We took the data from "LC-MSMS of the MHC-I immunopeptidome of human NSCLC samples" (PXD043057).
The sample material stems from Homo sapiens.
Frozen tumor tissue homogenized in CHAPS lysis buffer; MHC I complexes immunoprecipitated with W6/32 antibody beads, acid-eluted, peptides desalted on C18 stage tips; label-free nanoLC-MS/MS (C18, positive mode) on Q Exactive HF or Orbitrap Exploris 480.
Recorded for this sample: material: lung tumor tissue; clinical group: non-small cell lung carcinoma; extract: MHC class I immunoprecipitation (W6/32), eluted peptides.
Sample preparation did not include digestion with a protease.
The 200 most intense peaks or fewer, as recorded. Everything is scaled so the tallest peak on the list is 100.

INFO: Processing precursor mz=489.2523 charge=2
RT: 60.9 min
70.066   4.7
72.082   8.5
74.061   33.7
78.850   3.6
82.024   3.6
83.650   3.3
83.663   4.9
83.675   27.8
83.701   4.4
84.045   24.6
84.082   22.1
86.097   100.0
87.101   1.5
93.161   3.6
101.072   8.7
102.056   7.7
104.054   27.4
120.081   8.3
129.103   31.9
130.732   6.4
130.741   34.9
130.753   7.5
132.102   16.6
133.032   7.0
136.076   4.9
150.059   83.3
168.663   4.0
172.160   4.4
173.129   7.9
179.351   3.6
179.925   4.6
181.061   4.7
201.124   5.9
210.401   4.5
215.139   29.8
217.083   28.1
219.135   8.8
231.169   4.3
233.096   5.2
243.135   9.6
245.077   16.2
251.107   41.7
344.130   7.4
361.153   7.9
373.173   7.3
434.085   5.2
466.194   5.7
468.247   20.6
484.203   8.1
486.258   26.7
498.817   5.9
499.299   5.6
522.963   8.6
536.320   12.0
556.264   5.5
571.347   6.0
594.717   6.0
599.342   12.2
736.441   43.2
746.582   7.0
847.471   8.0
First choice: DEKLLQTM
Probability correct: 0.99
Close rivals: n/a
Calculated monoisotopic mass: 976.4899 Da; Intensity explained: 54%; Bond coverage: 6 of 7; Observed mass: 976.490 Da; Order not fixed by the main ion series: D1-E2
Annotated peaks: 74.06 [imm. T], 84.05 [imm. E-H2O], 84.08 [imm. K-NH3], 86.10 [imm. L/I], 87.10 [imm. L/I+i], 101.07 [imm. Q], 102.06 [imm. E], 104.05 [imm. M], 150.06 [y(1)], 217.08 [a(2)], 233.10 [y(2)-H2O], 245.08 [b(2)], 251.11 [y(2)], 361.15 [y(3)-H2O], 373.17 [b(3)], 468.25 [b(4)-H2O], 486.26 [b(4)], 571.35 [a(5)], 599.34 [b(5)]